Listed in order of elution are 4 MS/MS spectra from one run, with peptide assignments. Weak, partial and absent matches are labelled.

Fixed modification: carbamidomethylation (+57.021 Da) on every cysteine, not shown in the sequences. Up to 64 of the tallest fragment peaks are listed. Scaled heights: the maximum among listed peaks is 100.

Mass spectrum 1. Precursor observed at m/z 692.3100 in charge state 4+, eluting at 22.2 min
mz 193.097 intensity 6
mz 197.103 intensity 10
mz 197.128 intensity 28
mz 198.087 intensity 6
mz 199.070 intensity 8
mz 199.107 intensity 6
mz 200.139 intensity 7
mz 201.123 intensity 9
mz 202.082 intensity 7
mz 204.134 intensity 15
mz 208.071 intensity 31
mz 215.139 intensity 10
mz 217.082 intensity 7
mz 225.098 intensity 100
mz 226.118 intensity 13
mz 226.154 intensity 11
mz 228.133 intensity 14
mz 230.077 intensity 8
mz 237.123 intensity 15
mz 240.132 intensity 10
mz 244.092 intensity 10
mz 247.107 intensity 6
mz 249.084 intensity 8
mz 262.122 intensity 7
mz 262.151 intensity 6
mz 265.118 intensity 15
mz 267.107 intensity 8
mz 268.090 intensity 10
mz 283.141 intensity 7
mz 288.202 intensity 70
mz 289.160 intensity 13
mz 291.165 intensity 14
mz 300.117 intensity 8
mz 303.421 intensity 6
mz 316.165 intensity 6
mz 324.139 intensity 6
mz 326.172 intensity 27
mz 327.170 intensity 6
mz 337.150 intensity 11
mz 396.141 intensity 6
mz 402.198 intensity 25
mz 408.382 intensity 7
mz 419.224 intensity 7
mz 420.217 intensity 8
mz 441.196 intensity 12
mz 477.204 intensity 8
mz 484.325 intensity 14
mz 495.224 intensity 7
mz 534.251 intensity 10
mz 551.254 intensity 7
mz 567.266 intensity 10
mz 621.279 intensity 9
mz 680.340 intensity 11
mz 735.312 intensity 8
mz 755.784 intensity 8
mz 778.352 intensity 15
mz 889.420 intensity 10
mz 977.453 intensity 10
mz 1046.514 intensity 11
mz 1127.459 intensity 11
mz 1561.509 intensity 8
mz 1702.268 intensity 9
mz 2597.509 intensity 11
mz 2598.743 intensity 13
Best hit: SHPVEDGGTDN[+0.9840]PAFNHIELNSDQSGK - possible, 45% / SHPVEDGGTDNPAFN[+0.9840]HIELNSDQSGK - possible, 40% / anything else - unlikely, 15%
Precursor neutral mass: 2765.211 Da
Fragment annotation for the first candidate:
mz 193.097 intensity 6 "unassigned"
mz 197.103 intensity 10 "a2"
mz 197.128 intensity 28 "unassigned"
mz 198.087 intensity 6 "unassigned"
mz 199.070 intensity 8 "unassigned"
mz 199.107 intensity 6 "unassigned"
mz 200.139 intensity 7 "unassigned"
mz 201.123 intensity 9 "unassigned"
mz 202.082 intensity 7 "unassigned"
mz 204.134 intensity 15 "y2"
mz 208.071 intensity 31 "unassigned"
mz 215.139 intensity 10 "unassigned"
mz 217.082 intensity 7 "unassigned"
mz 225.098 intensity 100 "b2"
mz 226.118 intensity 13 "unassigned"
mz 226.154 intensity 11 "unassigned"
mz 228.133 intensity 14 "unassigned"
mz 230.077 intensity 8 "internal DGG"
mz 237.123 intensity 15 "unassigned"
mz 240.132 intensity 10 "unassigned"
mz 244.092 intensity 10 "unassigned"
mz 247.107 intensity 6 "unassigned"
mz 249.084 intensity 8 "unassigned"
mz 262.122 intensity 7 "unassigned"
mz 262.151 intensity 6 "unassigned"
mz 265.118 intensity 15 "unassigned"
mz 267.107 intensity 8 "unassigned"
mz 268.090 intensity 10 "unassigned"
mz 283.141 intensity 7 "unassigned"
mz 288.202 intensity 70 "unassigned"
mz 289.160 intensity 13 "unassigned"
mz 291.165 intensity 14 "y3"
mz 300.117 intensity 8 "unassigned"
mz 303.421 intensity 6 "unassigned"
mz 316.165 intensity 6 "internal PAF"
mz 324.139 intensity 6 "b6-H2O++"
mz 326.172 intensity 27 "internal PVE"
mz 327.170 intensity 6 "unassigned"
mz 337.150 intensity 11 "unassigned"
mz 396.141 intensity 6 "unassigned"
mz 402.198 intensity 25 "y4-NH3"
mz 408.382 intensity 7 "unassigned"
mz 419.224 intensity 7 "y4"
mz 420.217 intensity 8 "unassigned"
mz 441.196 intensity 12 "internal PVED"
mz 477.204 intensity 8 "unassigned"
mz 484.325 intensity 14 "unassigned"
mz 495.224 intensity 7 "unassigned"
mz 534.251 intensity 10 "y5"
mz 551.254 intensity 7 "unassigned"
mz 567.266 intensity 10 "internal PAFNH"
mz 621.279 intensity 9 "y6"
mz 680.340 intensity 11 "unassigned"
mz 735.312 intensity 8 "unassigned"
mz 755.784 intensity 8 "unassigned"
mz 778.352 intensity 15 "unassigned"
mz 889.420 intensity 10 "unassigned"
mz 977.453 intensity 10 "y9"
mz 1046.514 intensity 11 "unassigned"
mz 1127.459 intensity 11 "unassigned"
mz 1561.509 intensity 8 "unassigned"
mz 1702.268 intensity 9 "unassigned"
mz 2597.509 intensity 11 "unassigned"
mz 2598.743 intensity 13 "unassigned"

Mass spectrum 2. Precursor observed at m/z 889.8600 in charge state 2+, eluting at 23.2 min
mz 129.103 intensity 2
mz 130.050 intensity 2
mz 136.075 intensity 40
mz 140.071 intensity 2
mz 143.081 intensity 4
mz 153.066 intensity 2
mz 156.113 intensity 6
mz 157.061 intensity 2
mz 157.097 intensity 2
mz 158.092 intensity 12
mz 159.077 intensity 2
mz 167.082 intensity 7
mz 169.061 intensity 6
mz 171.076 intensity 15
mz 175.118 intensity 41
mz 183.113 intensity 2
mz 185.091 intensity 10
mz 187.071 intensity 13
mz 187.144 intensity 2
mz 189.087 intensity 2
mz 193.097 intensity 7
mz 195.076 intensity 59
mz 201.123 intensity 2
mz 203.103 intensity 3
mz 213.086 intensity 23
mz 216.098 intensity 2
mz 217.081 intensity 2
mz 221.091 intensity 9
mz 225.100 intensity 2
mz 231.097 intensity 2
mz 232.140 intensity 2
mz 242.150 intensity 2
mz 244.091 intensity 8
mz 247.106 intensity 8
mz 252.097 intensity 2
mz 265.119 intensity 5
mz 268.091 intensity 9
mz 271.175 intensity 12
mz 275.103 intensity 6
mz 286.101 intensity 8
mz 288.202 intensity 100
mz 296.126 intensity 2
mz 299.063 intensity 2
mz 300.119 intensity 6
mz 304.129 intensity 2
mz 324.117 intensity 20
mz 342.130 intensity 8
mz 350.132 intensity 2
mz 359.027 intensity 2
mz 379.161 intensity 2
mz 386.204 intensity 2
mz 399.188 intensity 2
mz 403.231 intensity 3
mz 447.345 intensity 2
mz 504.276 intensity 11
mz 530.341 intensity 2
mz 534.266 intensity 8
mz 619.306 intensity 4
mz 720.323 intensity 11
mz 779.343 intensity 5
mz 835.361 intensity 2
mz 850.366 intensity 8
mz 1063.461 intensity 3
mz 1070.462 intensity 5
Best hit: [+42.0106]-STEYGEGYACDTDLR - confident, 99%
Matched intensity: 59%; Bond coverage: 10 of 14; Precursor neutral mass: 1777.705 Da
Fragment annotation:
mz 129.103 intensity 2 "unassigned"
mz 130.050 intensity 2 "b1"
mz 136.075 intensity 40 "imm(Y)"
mz 140.071 intensity 2 "unassigned"
mz 143.081 intensity 4 "unassigned"
mz 153.066 intensity 2 "unassigned"
mz 156.113 intensity 6 "unassigned"
mz 157.061 intensity 2 "unassigned"
mz 157.097 intensity 2 "unassigned"
mz 158.092 intensity 12 "y1-NH3"
mz 159.077 intensity 2 "internal GE-CO"
mz 167.082 intensity 7 "unassigned"
mz 169.061 intensity 6 "internal GE-H2O"
mz 171.076 intensity 15 "unassigned"
mz 175.118 intensity 41 "y1"
mz 183.113 intensity 2 "unassigned"
mz 185.091 intensity 10 "unassigned"
mz 187.071 intensity 13 "internal GE"
mz 187.144 intensity 2 "unassigned"
mz 189.087 intensity 2 "internal DT-CO"
mz 193.097 intensity 7 "internal YG-CO"
mz 195.076 intensity 59 "unassigned"
mz 201.123 intensity 2 "unassigned"
mz 203.103 intensity 3 "a2"
mz 213.086 intensity 23 "b2-H2O"
mz 216.098 intensity 2 "unassigned"
mz 217.081 intensity 2 "internal DT"
mz 221.091 intensity 9 "internal YG"
mz 225.100 intensity 2 "unassigned"
mz 231.097 intensity 2 "b2"
mz 232.140 intensity 2 "unassigned"
mz 242.150 intensity 2 "unassigned"
mz 244.091 intensity 8 "internal GEG"
mz 247.106 intensity 8 "unassigned"
mz 252.097 intensity 2 "unassigned"
mz 265.119 intensity 5 "unassigned"
mz 268.091 intensity 9 "unassigned"
mz 271.175 intensity 12 "y2-NH3"
mz 275.103 intensity 6 "unassigned"
mz 286.101 intensity 8 "unassigned"
mz 288.202 intensity 100 "y2"
mz 296.126 intensity 2 "unassigned"
mz 299.063 intensity 2 "unassigned"
mz 300.119 intensity 6 "unassigned"
mz 304.129 intensity 2 "unassigned"
mz 324.117 intensity 20 "unassigned"
mz 342.130 intensity 8 "b3-H2O"
mz 350.132 intensity 2 "internal EYG"
mz 359.027 intensity 2 "unassigned"
mz 379.161 intensity 2 "unassigned"
mz 386.204 intensity 2 "y3-NH3"
mz 399.188 intensity 2 "unassigned"
mz 403.231 intensity 3 "y3"
mz 447.345 intensity 2 "unassigned"
mz 504.276 intensity 11 "y4"
mz 530.341 intensity 2 "unassigned"
mz 534.266 intensity 8 "unassigned"
mz 619.306 intensity 4 "y5"
mz 720.323 intensity 11 "unassigned"
mz 779.343 intensity 5 "y6"
mz 835.361 intensity 2 "unassigned"
mz 850.366 intensity 8 "y7"
mz 1063.461 intensity 3 "unassigned"
mz 1070.462 intensity 5 "y9"

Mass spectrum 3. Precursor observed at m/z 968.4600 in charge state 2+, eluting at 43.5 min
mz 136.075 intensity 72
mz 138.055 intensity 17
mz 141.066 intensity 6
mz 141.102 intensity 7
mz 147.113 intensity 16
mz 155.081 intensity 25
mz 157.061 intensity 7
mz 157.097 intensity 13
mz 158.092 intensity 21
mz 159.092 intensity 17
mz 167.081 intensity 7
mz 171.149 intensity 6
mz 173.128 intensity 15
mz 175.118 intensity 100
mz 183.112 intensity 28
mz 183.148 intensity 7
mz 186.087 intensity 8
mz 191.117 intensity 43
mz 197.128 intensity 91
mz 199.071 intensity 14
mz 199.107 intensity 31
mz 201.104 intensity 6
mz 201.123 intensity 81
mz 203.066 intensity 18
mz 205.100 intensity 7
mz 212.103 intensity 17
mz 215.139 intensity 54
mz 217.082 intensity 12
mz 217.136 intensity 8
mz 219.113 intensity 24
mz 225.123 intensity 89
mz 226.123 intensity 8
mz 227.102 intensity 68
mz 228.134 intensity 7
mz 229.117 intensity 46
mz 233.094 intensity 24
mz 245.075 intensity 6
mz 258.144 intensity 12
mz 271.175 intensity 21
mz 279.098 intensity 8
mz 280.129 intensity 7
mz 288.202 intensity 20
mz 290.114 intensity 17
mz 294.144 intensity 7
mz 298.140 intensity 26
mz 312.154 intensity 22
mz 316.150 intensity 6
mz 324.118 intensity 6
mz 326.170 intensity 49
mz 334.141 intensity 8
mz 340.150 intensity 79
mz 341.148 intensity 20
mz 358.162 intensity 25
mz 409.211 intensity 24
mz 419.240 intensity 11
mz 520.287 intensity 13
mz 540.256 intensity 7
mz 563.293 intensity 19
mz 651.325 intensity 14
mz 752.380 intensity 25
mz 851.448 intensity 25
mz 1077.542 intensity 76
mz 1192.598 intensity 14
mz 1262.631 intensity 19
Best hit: ELDLSDANPEVTMTMLR at M+1 - probable, 90%
Matched intensity: 45%; Bond coverage: 10 of 16; Precursor neutral mass: 1934.905 Da (M+1 peak)
Fragment annotation:
mz 136.075 intensity 72 "unassigned"
mz 138.055 intensity 17 "unassigned"
mz 141.066 intensity 6 "unassigned"
mz 141.102 intensity 7 "unassigned"
mz 147.113 intensity 16 "unassigned"
mz 155.081 intensity 25 "unassigned"
mz 157.061 intensity 7 "unassigned"
mz 157.097 intensity 13 "unassigned"
mz 158.092 intensity 21 "y1-NH3"
mz 159.092 intensity 17 "unassigned"
mz 167.081 intensity 7 "unassigned"
mz 171.149 intensity 6 "unassigned"
mz 173.128 intensity 15 "unassigned"
mz 175.118 intensity 100 "y1"
mz 183.112 intensity 28 "unassigned"
mz 183.148 intensity 7 "unassigned"
mz 186.087 intensity 8 "unassigned"
mz 191.117 intensity 43 "unassigned"
mz 197.128 intensity 91 "unassigned"
mz 199.071 intensity 14 "unassigned"
mz 199.107 intensity 31 "unassigned"
mz 201.104 intensity 6 "unassigned"
mz 201.123 intensity 81 "unassigned"
mz 203.066 intensity 18 "unassigned"
mz 205.100 intensity 7 "unassigned"
mz 212.103 intensity 17 "unassigned"
mz 215.139 intensity 54 "a2"
mz 217.082 intensity 12 "unassigned"
mz 217.136 intensity 8 "unassigned"
mz 219.113 intensity 24 "unassigned"
mz 225.123 intensity 89 "b2-H2O"
mz 226.123 intensity 8 "b2-H2O M+1"
mz 227.102 intensity 68 "unassigned"
mz 228.134 intensity 7 "unassigned"
mz 229.117 intensity 46 "unassigned"
mz 233.094 intensity 24 "unassigned"
mz 245.075 intensity 6 "unassigned"
mz 258.144 intensity 12 "unassigned"
mz 271.175 intensity 21 "y2-NH3"
mz 279.098 intensity 8 "unassigned"
mz 280.129 intensity 7 "unassigned"
mz 288.202 intensity 20 "y2"
mz 290.114 intensity 17 "unassigned"
mz 294.144 intensity 7 "unassigned"
mz 298.140 intensity 26 "internal DLS-H2O"
mz 312.154 intensity 22 "unassigned"
mz 316.150 intensity 6 "internal DLS"
mz 324.118 intensity 6 "unassigned"
mz 326.170 intensity 49 "internal PEV"
mz 334.141 intensity 8 "internal TMT"
mz 340.150 intensity 79 "b3-H2O"
mz 341.148 intensity 20 "internal NPE"
mz 358.162 intensity 25 "b3"
mz 409.211 intensity 24 "unassigned"
mz 419.240 intensity 11 "y3"
mz 520.287 intensity 13 "y4"
mz 540.256 intensity 7 "b5-H2O"
mz 563.293 intensity 19 "unassigned"
mz 651.325 intensity 14 "y5"
mz 752.380 intensity 25 "y6"
mz 851.448 intensity 25 "y7"
mz 1077.542 intensity 76 "y9"
mz 1192.598 intensity 14 "unassigned"
mz 1262.631 intensity 19 "y11"

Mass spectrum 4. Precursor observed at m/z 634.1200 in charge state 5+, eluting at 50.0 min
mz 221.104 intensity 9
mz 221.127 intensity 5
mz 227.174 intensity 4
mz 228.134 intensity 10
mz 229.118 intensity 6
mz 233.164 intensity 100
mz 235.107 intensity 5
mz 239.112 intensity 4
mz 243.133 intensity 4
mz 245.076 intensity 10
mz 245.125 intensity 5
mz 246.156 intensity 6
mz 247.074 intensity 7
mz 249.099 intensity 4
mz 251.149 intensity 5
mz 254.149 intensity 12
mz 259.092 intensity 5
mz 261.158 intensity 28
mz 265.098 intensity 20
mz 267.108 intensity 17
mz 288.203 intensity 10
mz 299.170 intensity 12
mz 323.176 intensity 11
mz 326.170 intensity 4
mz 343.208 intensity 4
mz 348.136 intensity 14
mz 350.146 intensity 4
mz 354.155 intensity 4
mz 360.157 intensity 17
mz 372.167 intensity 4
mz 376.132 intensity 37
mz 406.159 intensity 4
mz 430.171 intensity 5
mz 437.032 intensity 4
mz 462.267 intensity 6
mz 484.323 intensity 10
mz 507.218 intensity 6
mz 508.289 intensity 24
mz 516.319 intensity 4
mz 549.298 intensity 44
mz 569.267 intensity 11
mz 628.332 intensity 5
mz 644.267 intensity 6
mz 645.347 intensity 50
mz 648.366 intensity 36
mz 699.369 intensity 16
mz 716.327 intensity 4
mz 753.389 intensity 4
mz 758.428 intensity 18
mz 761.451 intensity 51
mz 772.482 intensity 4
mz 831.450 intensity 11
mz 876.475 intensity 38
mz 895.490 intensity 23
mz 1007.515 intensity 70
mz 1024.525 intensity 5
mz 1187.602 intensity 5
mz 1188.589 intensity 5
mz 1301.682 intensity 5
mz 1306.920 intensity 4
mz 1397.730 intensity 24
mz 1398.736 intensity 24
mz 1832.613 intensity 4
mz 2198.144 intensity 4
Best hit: GQLIEDVEHTFEEIKPLYEHLHAYVR at M+1 - possible, 60% / GQ[+0.9840]LIEDVEHTFEEIKPLYEHLHAYVR - unlikely, 30%
Precursor neutral mass: 3165.564 Da (M+1 peak)
Fragment annotation for the first candidate:
mz 221.104 intensity 9 "unassigned"
mz 221.127 intensity 5 "unassigned"
mz 227.174 intensity 4 "unassigned"
mz 228.134 intensity 10 "unassigned"
mz 229.118 intensity 6 "unassigned"
mz 233.164 intensity 100 "unassigned"
mz 235.107 intensity 5 "unassigned"
mz 239.112 intensity 4 "unassigned"
mz 243.133 intensity 4 "unassigned"
mz 245.076 intensity 10 "unassigned"
mz 245.125 intensity 5 "unassigned"
mz 246.156 intensity 6 "unassigned"
mz 247.074 intensity 7 "unassigned"
mz 249.099 intensity 4 "unassigned"
mz 251.149 intensity 5 "unassigned"
mz 254.149 intensity 12 "unassigned"
mz 259.092 intensity 5 "unassigned"
mz 261.158 intensity 28 "unassigned"
mz 265.098 intensity 20 "unassigned"
mz 267.108 intensity 17 "unassigned"
mz 288.203 intensity 10 "unassigned"
mz 299.170 intensity 12 "b3"
mz 323.176 intensity 11 "y5++"
mz 326.170 intensity 4 "unassigned"
mz 343.208 intensity 4 "unassigned"
mz 348.136 intensity 14 "unassigned"
mz 350.146 intensity 4 "unassigned"
mz 354.155 intensity 4 "unassigned"
mz 360.157 intensity 17 "unassigned"
mz 372.167 intensity 4 "internal HAY"
mz 376.132 intensity 37 "unassigned"
mz 406.159 intensity 4 "internal FEE"
mz 430.171 intensity 5 "internal YEH"
mz 437.032 intensity 4 "unassigned"
mz 462.267 intensity 6 "unassigned"
mz 484.323 intensity 10 "unassigned"
mz 507.218 intensity 6 "unassigned"
mz 508.289 intensity 24 "y4"
mz 516.319 intensity 4 "unassigned"
mz 549.298 intensity 44 "unassigned"
mz 569.267 intensity 11 "unassigned"
mz 628.332 intensity 5 "unassigned"
mz 644.267 intensity 6 "unassigned"
mz 645.347 intensity 50 "y5"
mz 648.366 intensity 36 "unassigned"
mz 699.369 intensity 16 "y11++"
mz 716.327 intensity 4 "unassigned"
mz 753.389 intensity 4 "internal PLYEHL"
mz 758.428 intensity 18 "y6"
mz 761.451 intensity 51 "unassigned"
mz 772.482 intensity 4 "unassigned"
mz 831.450 intensity 11 "unassigned"
mz 876.475 intensity 38 "unassigned"
mz 895.490 intensity 23 "y7"
mz 1007.515 intensity 70 "y8-NH3"
mz 1024.525 intensity 5 "y8"
mz 1187.602 intensity 5 "y9"
mz 1188.589 intensity 5 "unassigned"
mz 1301.682 intensity 5 "unassigned"
mz 1306.920 intensity 4 "unassigned"
mz 1397.730 intensity 24 "y11"
mz 1398.736 intensity 24 "y11 M+1"
mz 1832.613 intensity 4 "unassigned"
mz 2198.144 intensity 4 "unassigned"

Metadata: Organism(s): Homo sapiens. Peptides were generated by digestion with trypsin. These are HCD spectra.